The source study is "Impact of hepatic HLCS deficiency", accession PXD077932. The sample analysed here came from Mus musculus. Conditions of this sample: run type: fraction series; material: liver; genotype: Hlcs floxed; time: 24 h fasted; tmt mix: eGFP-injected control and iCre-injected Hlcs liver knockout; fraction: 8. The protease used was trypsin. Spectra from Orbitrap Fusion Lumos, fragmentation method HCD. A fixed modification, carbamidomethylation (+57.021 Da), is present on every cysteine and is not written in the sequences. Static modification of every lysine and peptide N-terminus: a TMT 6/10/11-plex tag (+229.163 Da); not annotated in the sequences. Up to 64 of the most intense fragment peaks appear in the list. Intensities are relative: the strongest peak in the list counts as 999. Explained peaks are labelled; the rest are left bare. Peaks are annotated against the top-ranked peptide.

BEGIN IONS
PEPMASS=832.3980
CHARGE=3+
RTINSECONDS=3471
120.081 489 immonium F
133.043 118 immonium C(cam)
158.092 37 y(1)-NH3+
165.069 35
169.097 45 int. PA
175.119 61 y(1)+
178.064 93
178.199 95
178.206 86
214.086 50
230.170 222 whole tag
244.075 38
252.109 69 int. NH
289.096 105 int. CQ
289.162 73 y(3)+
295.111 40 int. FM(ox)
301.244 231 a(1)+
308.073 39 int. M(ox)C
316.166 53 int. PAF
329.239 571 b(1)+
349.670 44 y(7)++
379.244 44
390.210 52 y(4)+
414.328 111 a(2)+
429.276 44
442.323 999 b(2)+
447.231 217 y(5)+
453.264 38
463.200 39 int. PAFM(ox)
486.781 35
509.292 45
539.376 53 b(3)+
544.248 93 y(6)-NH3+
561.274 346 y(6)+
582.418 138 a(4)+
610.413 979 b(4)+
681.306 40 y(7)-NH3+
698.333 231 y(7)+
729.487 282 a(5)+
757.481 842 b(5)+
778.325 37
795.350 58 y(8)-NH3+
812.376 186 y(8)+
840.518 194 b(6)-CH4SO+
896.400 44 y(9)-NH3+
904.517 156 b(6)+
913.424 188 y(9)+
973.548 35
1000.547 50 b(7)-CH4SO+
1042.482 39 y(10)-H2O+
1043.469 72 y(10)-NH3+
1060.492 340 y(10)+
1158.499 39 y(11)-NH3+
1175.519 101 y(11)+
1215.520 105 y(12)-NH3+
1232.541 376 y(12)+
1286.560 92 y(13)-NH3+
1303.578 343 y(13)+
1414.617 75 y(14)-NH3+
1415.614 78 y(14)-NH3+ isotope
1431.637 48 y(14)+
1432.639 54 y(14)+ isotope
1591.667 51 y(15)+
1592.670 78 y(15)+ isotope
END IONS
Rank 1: VIPAFM(ox)CQAGDFTNHNGTGGR
Confidence: very high
Alternative assignments: nothing close
Formula: C103[13C]4H164N31[15N]O33S2 | Precursor mass error: +1.5 ppm | Intensity explained: 93% | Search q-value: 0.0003 | Protein: Peptidyl-prolyl cis-trans isomerase F, mitochondrial (Ppif, Q99KR7) | Stretches of unproven order: none